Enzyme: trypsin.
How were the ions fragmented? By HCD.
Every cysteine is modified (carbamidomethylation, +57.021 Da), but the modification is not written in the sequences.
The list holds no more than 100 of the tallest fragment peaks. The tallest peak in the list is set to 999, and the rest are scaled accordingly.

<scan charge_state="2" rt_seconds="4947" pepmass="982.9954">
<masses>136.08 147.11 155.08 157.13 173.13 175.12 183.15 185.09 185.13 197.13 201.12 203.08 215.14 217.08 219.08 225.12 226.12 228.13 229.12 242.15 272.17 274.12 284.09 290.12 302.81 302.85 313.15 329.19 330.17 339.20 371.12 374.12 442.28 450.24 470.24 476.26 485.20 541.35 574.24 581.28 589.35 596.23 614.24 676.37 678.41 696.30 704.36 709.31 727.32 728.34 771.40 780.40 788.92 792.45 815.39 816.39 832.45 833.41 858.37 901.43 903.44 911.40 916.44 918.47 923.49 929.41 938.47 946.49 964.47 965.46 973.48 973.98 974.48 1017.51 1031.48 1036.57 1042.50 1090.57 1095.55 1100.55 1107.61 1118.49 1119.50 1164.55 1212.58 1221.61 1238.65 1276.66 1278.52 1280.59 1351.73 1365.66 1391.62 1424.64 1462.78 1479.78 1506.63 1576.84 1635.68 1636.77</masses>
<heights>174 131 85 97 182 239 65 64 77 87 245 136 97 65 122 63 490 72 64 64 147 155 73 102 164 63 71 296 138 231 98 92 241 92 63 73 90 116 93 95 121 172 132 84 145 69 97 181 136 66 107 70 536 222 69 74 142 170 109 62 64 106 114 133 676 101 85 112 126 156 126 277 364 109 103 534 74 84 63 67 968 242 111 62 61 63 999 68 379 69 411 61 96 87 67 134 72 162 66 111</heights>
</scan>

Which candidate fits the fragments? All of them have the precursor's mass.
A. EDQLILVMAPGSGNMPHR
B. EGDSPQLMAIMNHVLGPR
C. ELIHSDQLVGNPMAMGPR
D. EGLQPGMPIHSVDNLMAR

Option B. A count of matched b and y ions gives 3 for A, 24 for B, 5 for C and 4 for D.

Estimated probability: 0.90
Peak identities:
* 155.08 = int GP
* 157.13 = int AI-CO
* 175.12 = y1
* 185.09 = int SP
* 185.13 = int AI
* 203.08 = int MA
* 226.12 = int PQ
* 242.15 = int QL
* 272.17 = y2
* 284.09 = b3-H2O
* 313.15 = int SPQ
* 329.19 = y3
* 339.20 = int PQL
* 371.12 = b4-H2O
* 442.28 = y4
* 470.24 = int PQLM
* 541.35 = y5
* 596.23 = b6-H2O
* 614.24 = b6
* 676.37 = y12^2
* 678.41 = y6
* 709.31 = b7-H2O
* 727.32 = b7
* 780.40 = y14-NH3^2
* 788.92 = y14^2
* 792.45 = y7
* 832.45 = y15^2
* 858.37 = b8
* 911.40 = b9-H2O
* 918.47 = y17^2
* 923.49 = y8
* 929.41 = b9
* 973.98 = prec-H2O^2
* 974.48 = prec-NH3^2
* 1036.57 = y9
* 1090.57 = y10-NH3
* 1107.61 = y10
* 1238.65 = y11
* 1351.73 = y12
* 1424.64 = b13
* 1479.78 = y13
* 1576.84 = y14
* 1636.77 = b15